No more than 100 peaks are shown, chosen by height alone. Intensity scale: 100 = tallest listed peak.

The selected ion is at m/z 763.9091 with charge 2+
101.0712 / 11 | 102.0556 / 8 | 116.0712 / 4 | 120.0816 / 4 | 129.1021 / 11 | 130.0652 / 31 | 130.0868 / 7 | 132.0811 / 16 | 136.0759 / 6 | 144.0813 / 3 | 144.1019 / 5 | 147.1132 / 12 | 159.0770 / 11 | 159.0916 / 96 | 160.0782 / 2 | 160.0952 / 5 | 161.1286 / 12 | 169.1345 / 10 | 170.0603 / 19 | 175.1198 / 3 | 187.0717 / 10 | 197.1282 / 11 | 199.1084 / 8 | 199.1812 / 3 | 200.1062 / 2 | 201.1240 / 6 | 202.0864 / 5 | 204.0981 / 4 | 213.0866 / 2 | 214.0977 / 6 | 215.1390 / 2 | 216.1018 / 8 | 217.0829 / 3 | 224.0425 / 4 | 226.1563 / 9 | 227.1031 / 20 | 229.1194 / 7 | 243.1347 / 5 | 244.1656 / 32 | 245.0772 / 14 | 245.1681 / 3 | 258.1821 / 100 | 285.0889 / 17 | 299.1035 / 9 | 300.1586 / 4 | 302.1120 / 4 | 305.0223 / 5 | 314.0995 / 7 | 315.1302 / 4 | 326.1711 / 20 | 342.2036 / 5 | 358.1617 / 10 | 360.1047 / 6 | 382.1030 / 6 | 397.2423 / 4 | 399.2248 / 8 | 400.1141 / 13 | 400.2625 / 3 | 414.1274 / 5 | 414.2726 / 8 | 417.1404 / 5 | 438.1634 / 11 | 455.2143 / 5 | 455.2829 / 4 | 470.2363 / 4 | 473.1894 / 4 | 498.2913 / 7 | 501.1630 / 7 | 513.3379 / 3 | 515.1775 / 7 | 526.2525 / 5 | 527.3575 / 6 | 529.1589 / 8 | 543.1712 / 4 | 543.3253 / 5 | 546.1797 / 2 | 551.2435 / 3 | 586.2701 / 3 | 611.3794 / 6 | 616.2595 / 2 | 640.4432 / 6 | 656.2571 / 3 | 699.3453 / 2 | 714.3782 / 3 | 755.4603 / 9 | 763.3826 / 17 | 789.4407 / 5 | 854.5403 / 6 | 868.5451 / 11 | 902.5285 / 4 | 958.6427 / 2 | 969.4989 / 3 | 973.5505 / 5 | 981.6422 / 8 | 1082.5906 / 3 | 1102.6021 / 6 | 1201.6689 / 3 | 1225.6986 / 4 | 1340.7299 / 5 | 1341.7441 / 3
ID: unknown

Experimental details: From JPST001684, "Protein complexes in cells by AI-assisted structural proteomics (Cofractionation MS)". The sample derives from Bacillus subtilis subsp. subtilis str. 168. Recorded for this sample: strain: 168. enzyme=trypsin. Mass spectrometer used: Q Exactive.